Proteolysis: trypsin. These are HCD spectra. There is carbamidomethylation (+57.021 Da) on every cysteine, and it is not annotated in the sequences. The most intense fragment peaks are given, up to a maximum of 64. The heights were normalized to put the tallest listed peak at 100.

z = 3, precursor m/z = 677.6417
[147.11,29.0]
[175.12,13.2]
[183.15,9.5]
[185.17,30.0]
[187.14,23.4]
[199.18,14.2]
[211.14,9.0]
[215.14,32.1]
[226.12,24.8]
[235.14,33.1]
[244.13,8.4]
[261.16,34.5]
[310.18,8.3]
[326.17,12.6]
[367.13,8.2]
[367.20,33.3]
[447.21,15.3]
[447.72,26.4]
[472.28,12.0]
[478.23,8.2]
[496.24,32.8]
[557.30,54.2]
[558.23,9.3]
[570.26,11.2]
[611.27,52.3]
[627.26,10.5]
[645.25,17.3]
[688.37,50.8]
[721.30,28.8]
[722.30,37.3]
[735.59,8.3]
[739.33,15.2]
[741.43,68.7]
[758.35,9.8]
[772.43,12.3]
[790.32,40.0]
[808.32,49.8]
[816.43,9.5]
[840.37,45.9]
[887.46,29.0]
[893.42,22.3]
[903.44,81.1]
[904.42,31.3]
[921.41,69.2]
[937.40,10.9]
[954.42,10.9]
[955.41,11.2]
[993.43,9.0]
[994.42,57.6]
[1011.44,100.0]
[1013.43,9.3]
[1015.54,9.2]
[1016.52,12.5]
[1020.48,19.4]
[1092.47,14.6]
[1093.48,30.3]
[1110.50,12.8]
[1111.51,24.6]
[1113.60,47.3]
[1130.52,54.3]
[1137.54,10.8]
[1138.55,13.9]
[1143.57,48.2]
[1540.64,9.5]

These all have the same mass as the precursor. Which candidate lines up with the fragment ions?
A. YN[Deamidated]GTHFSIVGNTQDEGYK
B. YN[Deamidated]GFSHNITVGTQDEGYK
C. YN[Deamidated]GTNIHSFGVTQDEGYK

The answer is A.

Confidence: 0.95
Peak assignments: 147.11 y(1); 310.18 y(2); 367.20 y(3); 478.23 y(4)-H2O; 496.24 y(4); 611.27 y(5); 721.30 b(6); 722.30 y(6)-NH3; 739.33 y(6); 790.32 b(7)-H2O; 808.32 b(7); 840.37 y(7); 921.41 b(8); 937.40 y(8)-NH3; 954.42 y(8); 993.43 y(9)-H2O; 994.42 y(9)-NH3; 1011.44 y(9); 1020.48 b(9); 1093.48 y(10)-NH3; 1110.50 y(10)